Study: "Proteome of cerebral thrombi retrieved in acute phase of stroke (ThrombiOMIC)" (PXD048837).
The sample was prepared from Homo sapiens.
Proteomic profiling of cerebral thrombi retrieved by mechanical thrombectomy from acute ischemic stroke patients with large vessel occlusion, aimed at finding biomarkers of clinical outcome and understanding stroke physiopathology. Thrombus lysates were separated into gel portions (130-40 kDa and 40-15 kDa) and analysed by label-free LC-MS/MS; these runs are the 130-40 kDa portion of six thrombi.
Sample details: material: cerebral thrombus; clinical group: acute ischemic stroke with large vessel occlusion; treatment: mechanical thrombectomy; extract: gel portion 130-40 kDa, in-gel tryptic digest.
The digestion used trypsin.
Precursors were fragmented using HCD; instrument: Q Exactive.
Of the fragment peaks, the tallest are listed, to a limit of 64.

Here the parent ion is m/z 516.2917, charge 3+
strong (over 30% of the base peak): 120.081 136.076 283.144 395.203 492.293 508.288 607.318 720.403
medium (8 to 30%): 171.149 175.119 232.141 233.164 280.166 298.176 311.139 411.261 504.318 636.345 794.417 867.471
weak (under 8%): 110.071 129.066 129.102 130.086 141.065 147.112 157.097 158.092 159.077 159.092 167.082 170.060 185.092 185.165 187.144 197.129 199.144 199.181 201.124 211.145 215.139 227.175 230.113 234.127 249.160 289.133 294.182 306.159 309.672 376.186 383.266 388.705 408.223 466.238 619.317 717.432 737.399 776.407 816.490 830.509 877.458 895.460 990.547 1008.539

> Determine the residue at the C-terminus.
Arginine, symbol R.

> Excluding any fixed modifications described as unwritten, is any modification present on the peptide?
No, nothing to report.

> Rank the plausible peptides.
GAPSLLLTGTQLYGR (prob. 0.99)

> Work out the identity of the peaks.
175.119 -> y1+ +R, 232.141 -> y2+ +G, 395.203 -> y3+ +Y, 508.288 -> y4+ +L, 636.345 -> y5+ +Q, 737.399 -> y6+ +T, 794.417 -> y7+ +G, 895.460 -> y8+ +T, 1008.539 -> y9+ +L, 129.066 -> b2+ +GA, 158.092 -> y1-NH3+, 619.317 -> y5-NH3+, 776.407 -> y7-H2O+, 388.705 -> y7-H2O++, 877.458 -> y8-H2O+, 990.547 -> y9-H2O+, 408.223 -> b5-H2O+, 280.166 -> int(PSL-H2O), 298.176 -> int(PSL), 411.261 -> int(PSLL), 136.076 -> Imm-Y